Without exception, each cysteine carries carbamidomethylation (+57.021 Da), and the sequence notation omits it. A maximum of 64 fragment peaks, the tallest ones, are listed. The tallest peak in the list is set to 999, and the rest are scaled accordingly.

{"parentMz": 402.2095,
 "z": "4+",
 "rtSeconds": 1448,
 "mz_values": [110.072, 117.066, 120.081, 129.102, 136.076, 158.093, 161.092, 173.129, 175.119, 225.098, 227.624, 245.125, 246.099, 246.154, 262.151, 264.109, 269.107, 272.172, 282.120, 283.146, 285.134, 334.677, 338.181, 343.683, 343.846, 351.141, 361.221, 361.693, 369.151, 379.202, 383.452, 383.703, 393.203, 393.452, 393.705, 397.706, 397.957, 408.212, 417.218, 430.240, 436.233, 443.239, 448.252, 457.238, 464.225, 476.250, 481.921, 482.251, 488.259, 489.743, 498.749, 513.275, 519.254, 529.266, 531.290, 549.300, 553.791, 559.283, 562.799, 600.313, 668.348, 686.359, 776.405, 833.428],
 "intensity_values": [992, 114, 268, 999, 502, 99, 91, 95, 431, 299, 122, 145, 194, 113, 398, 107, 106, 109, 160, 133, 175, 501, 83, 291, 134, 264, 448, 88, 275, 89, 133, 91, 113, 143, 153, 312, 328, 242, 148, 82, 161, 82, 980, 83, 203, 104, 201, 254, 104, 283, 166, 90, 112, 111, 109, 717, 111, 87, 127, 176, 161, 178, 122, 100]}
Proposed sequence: GSHSLKYFHTSVSR
Match probability: 99%
Modified residues: none; Calculated monoisotopic mass: 1604.8059 Da; Explained intensity: 69%; Bond coverage: 11 of 13; From protein: HLA class I histocompatibility antigen, alpha chain E (HLA-E, P13747); Residues: 22-35; Species: Homo sapiens; Stretches of unproven order: G1-H3
Annotation: y1 175.119; y2 262.151; y3 361.221; y4 448.252; y5 549.300; y6 686.359; y6^2 343.683; y7 833.428; y7^2 417.218; y8^2 498.749; y9^2 562.799; b3 282.120; b4 369.151; b9^2 529.266; y1-17 158.093; y2-17 245.125; y4-18 430.240; y5-18 531.290; y6-18 668.348; y6-18^2 334.677; y7-18^2 408.212; y8-18^2 489.743; y9-18^2 553.791; b3-18 264.109; b4-18 351.141; b5-18 464.225; a2 117.066; prec-18^4 397.706; prec-17^4 397.957; int SH 225.098; int FH 285.134; int HSL 338.181; immonium H 110.072; immonium F 120.081; immonium Y 136.076

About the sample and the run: Biological source: Homo sapiens. Acquired with HCD fragmentation.